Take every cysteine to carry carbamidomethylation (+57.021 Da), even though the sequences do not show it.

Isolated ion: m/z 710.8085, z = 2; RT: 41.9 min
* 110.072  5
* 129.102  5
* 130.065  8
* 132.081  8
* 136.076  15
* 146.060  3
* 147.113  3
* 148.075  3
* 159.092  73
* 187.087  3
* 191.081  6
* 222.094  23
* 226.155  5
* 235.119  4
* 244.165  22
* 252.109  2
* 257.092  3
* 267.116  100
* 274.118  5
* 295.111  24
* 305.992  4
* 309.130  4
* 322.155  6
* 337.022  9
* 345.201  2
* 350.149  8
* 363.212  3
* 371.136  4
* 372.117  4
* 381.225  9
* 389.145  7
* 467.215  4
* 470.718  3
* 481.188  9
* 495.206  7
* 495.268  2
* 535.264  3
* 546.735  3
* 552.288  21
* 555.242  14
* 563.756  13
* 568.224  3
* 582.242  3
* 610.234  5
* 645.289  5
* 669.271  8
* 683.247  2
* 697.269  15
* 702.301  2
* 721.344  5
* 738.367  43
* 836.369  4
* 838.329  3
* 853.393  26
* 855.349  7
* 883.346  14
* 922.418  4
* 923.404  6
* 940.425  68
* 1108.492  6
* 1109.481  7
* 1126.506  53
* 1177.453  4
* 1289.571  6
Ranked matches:
1) MYWSDWGNHPK, 0.99
Chemical formula: C66H85N17O17S
Calculated mass: 1419.6030 Da
Share of listed intensity explained: 82%
Backbone bonds with an ion: 10 of 10
Taxon: Homo sapiens
Residues the ladder does not order: none
Fragment matches: 110.072: immonium H; 129.102: y1-H2O; 136.076: immonium Y; 147.113: y1; 159.092: immonium W; 226.155: y2-H2O; 235.119: HP internal; 244.165: y2; 252.109: NH internal; 267.116: a2; 274.118: WS internal; 295.111: b2; 309.130: GNH internal; 322.155: YW-CO internal; 350.149: YW internal; 363.212: y3-H2O; 371.136: WSD-H2O internal; 381.225: y3; 389.145: WSD internal; 470.718: y8++; 481.188: b3; 495.206: WGNH internal; 495.268: y4; 535.264: y5-NH3; 552.288: y5; 555.242: y9-NH3++; 563.756: y9++; 568.224: b4; 645.289: y10++; 683.247: b5; 702.301: precursor-NH3++; 721.344: y6-NH3; 738.367: y6; 836.369: y7-NH3; 853.393: y7; 922.418: y8-H2O; 923.404: y8-NH3; 940.425: y8; 1108.492: y9-H2O; 1109.481: y9-NH3; 1126.506: y9; 1177.453: b9; 1289.571: y10

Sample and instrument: Origin (species): Homo sapiens. Note that fragmentation was by HCD.